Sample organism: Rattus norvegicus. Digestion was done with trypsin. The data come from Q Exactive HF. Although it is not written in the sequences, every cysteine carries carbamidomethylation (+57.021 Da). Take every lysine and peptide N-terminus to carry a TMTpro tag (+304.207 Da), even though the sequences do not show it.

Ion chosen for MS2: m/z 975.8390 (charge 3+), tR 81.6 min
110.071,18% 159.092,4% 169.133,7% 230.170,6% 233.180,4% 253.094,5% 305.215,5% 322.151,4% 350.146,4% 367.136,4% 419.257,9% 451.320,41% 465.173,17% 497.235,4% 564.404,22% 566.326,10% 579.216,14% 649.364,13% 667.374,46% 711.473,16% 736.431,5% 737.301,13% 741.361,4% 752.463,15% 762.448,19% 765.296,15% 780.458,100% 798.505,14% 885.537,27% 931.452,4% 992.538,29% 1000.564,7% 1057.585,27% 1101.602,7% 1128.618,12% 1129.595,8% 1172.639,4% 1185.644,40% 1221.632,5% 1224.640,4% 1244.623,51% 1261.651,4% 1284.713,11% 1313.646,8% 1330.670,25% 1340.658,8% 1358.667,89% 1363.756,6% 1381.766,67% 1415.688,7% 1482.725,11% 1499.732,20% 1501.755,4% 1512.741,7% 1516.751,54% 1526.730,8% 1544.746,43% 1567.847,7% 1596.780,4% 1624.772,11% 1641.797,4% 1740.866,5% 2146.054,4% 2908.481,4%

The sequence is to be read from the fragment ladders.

The precursor ion at m/z 975.8390 carries charge 3+, so its neutral mass is 2924.495 Da.

Take water plus a proton (19.018) as the start and read the y series from the C-terminus:
y1 451.320: +432.302 = K(+304.21)
y2 564.404: +113.084 = L/I
y3 711.473: +147.069 = F
y4 798.505: +87.032 = S
y5 885.537: +87.032 = S
y6 1000.564: +115.027 = D
y7 1057.585: +57.021 = G
y8 1128.618: +71.033 = A
y9 1185.644: +57.026 = G
y10 1284.713: +99.069 = V
y11 1381.766: +97.053 = P
y12 1567.847: +186.081 = W
y ion 2146.054: +578.207 = a gap, not read here
Beyond the last y ion, up to the whole peptide (MH+): 779.45 = a gap, not read here

Here is the b series, read from the N-terminus and starting from a proton (1.007):
b1 419.257: +418.250 = N with the terminal +304.21
b2 566.326: +147.069 = F
b3 667.374: +101.048 = T
b4 780.458: +113.084 = L/I
b6 992.538: +212.080 = a gap consistent with D + P
b7 1129.595: +137.057 = H
b8 1244.623: +115.028 = D
b9 1358.667: +114.044 = N
b10 1544.746: +186.079 = W
b11 1641.797: +97.051 = P
b12 1740.866: +99.069 = V

Putting the steps together: NFTL<gap 212.080>HDNWPVGAGDSSFLK. This is not a full sequence. L stands for leucine or isoleucine, which have the same mass.

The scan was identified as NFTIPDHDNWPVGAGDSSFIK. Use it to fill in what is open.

PD accounts for the 212.080 gap (calc. 212.080).
Peptide mass: 2924.495 Da (calculated).

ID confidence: very strong, 99%
Assigned peaks: 780.458 = b4; 1358.667 = b9; 1381.766 = y11; 1516.751 = a10; 1244.623 = b8; 667.374 = b3; 1544.746 = b10; 451.320 = y1; 1185.644 = y9; 992.538 = b6; 885.537 = y5; 1057.585 = y7; 1330.670 = a9; 564.404 = y2; 762.448 = b4-H2O; 110.071 = imm(H); 465.173 = internal PDHD; 711.473 = y3; 765.296 = internal PDHDNW; 752.463 = a4; 579.216 = internal PDHDN; 798.505 = y4; 649.364 = b3-H2O; 1128.618 = y8; 1284.713 = y10; 1624.772 = b11-NH3; 566.326 = b2; 419.257 = b1; 1526.730 = b10-H2O; 1340.658 = b9-H2O; 1129.595 = b7; 1567.847 = y12; 1000.564 = y6; 1101.602 = a7; 1363.756 = y11-H2O; 305.215 = whole tag; 1740.866 = b12; 253.094 = internal DH; 159.092 = imm(W); 1641.797 = b11; 2146.054 = y17; 497.235 = internal PVGAGD; 350.146 = internal PDH; 367.136 = internal HDN